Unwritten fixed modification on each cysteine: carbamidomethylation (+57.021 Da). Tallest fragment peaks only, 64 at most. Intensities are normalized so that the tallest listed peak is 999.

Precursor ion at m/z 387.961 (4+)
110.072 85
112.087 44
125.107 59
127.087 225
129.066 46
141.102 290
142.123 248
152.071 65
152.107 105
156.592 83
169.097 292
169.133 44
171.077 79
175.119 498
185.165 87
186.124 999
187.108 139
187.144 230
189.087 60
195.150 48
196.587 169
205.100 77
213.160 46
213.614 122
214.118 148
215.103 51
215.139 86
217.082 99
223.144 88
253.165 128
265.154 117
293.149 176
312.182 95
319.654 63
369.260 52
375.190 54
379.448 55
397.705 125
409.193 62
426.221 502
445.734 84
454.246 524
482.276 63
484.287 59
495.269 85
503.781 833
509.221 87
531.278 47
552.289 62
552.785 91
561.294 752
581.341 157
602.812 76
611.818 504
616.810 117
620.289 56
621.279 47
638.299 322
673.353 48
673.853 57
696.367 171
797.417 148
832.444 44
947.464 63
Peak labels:
y1 +R	175.119
y2 +H	312.182
y2^2	156.592
y3 +N	426.221
y3^2	213.614
y5 +PD	638.299
y5^2	319.654
y6^2 +R	397.705
y7^2 +L	454.246
y8^2 +V	503.781
y9^2 +N[+0.9840]	561.294
y10^2 +T	611.818
b2 +NV	214.118
y3-NH3	409.193
y3-NH3^2	205.100
y5-H2O	620.289
y5-NH3	621.279
y7-NH3^2	445.734
y8-NH3^2	495.269
y9-H2O^2	552.289
y9-NH3^2	552.785
y10-H2O^2	602.812
a2	186.124
int(VL-CO)	185.165
int(N[+0.9840]V-CO)	187.108
int(LT-CO)	187.144
int(TN[+0.9840]-CO)	189.087
int(VL)	213.160
int(N[+0.9840]V)	215.103
int(LT)	215.139
int(TN[+0.9840])	217.082
int(VLR)	369.260
int(N[+0.9840]VLR)	484.287
H immonium	110.072
R-NH3 immonium	112.087
Candidate: NVLTN[+0.9840]VLRPDNHR - 99%
Mods: deamidation on N5
Chemical formula: C65H109N23O21
Intensity explained: 69%
Protein's organism: Homo sapiens

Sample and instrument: This one is from Homo sapiens. Proteins were digested with trypsin. Ions fragmented via HCD.